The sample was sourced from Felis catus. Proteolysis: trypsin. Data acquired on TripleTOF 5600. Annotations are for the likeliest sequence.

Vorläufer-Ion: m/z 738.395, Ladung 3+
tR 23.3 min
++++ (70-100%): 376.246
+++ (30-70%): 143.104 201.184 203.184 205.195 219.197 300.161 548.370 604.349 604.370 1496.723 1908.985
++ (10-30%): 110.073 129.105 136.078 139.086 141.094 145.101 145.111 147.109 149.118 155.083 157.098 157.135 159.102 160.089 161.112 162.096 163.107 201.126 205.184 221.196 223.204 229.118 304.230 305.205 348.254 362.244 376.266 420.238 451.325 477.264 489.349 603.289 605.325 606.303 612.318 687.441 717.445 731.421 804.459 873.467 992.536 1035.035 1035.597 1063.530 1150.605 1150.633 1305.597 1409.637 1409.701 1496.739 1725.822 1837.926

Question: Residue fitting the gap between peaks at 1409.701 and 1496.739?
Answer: The spacing of 87.038 matches serine (S), whose residue mass is 87.032.

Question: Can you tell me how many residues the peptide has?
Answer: 15 residues long.

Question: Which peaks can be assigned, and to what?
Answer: 348.254 is a_1, 376.246 is b_1, 451.325 is y_1, 548.370 is y_2, 604.370 is b_3, 687.441 is y_3-NH3, 717.445 is b_4, 1035.597 is y_6, 1150.633 is y_7, 1409.701 is y_10, 1496.739 is y_11, 1837.926 is y_14

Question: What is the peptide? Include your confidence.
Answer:
1. (itraq8)-ALDISGSDDEMARPK(itraq8) (confidence 99%)

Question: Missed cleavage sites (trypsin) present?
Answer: Zero.